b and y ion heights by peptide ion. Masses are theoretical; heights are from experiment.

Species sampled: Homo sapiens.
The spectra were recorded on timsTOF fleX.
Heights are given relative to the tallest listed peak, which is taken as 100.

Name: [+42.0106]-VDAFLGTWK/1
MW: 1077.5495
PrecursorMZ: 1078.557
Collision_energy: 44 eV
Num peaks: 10
328.150 24 b3
475.219 72 b4
491.261 96 y4
588.303 73 b5
604.345 69 y5
645.324 35 b6
746.372 100 b7
751.414 30 y6
822.451 63 y7
937.478 53 y8

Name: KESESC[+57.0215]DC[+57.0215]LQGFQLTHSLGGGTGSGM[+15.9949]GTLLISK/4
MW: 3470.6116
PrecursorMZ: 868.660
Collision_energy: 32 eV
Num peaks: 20
234.145 8 y2
460.313 40 y4
468.265 76 y9(2+)
511.781 7 y10(2+)
540.292 75 y11(2+)
573.397 45 y5
619.326 80 y13(2+)
647.837 74 y14(2+)
674.445 46 y6
731.466 42 y7
836.309 59 b7
935.523 31 y9
1004.430 92 b17(2+)
1022.555 27 y10
1079.577 51 y11
1118.076 59 y23(2+)
1146.505 54 b21(2+)
1197.028 100 b22(2+)
1225.539 23 b23(2+)
1237.482 28 b10

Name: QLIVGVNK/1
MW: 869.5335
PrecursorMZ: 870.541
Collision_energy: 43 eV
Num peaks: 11
261.156 26 y2
355.234 22 b3
360.224 12 y3
417.246 100 y4
454.302 14 b4
511.324 38 b5
516.314 82 y5
610.392 48 b6
629.398 42 y6
724.435 21 b7
742.482 16 y7

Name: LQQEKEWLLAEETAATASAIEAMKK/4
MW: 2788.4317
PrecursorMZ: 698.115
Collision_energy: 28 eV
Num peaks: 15
370.208 41 b3
471.738 75 b7(2+)
584.822 100 b9(2+)
646.848 28 y13(2+)
711.369 55 y14(2+)
756.389 53 b6
775.890 68 y15(2+)
790.449 26 y7
811.409 63 y16(2+)
867.951 22 y17(2+)
921.468 93 b16(2+)
948.518 41 y9
1055.552 17 b8
1168.636 17 b9
1239.673 51 b10

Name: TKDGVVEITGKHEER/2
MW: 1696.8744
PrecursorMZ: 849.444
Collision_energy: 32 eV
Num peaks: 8
501.267 75 b5
570.263 54 y4
600.335 63 b6
698.358 50 y5
755.379 100 y6
856.427 63 y7
1098.554 49 y9
1197.622 32 y10